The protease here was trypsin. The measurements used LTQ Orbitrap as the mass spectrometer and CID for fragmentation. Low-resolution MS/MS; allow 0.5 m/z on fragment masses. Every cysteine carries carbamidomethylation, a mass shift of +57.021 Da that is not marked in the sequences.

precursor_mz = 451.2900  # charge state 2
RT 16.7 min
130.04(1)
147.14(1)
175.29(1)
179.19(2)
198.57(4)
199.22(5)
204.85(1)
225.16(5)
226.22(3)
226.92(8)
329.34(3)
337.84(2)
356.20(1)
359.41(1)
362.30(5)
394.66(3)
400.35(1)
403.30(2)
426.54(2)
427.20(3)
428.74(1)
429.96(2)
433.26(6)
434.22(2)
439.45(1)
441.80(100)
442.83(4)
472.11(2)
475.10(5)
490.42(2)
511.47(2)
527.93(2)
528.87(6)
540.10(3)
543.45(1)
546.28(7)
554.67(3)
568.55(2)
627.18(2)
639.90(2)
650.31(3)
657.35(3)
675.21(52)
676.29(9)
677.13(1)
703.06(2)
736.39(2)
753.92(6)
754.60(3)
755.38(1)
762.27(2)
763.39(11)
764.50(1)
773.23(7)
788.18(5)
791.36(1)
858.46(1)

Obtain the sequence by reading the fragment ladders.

Precursor neutral mass is 900.565 Da (m/z 451.2900, charge state 2+).

Take water plus a proton (19.018) as the start and read the y series from the C-terminus:
y(n) 475.10: +456.08 = residues left unassigned
y(n) 546.28: +71.18 = A
y(n) 675.21: +128.93 = E
y(n) 788.18: +112.97 = L/I
From the last y ion up to MH+: 113.39 = L/I

Reading the b ions from the N-terminus, with a proton (1.007) as the start:
b2 226.92: +225.91 = a mass that would fit E + P, or L/I + L/I
b4 427.20: +200.28 = a mass that would fit A + E, or L/I + S, or T + V
b5 540.10: +112.90 = L/I
Subtracting water and the last b ion from MH+: 343.46 = residues left unassigned

Result: LLEAL<gap 343.46>, incomplete where a mass is shown. L = Leu or Ile.

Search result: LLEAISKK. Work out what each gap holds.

Gap 343.46 -> SKK (343.222)
Calculated mass 900.564 Da; observed 900.565 Da.

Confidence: almost certain, 99%
Fragment ions:
- 441.80: precursor-H2O(2+)
- 675.21: y6
- 676.29: y6 isotope
- 226.92: b2
- 546.28: y5
- 788.18: y7
- 475.10: y4
- 394.66: y7(2+)
- 540.10: b5
- 427.20: b4
- 657.35: y6-H2O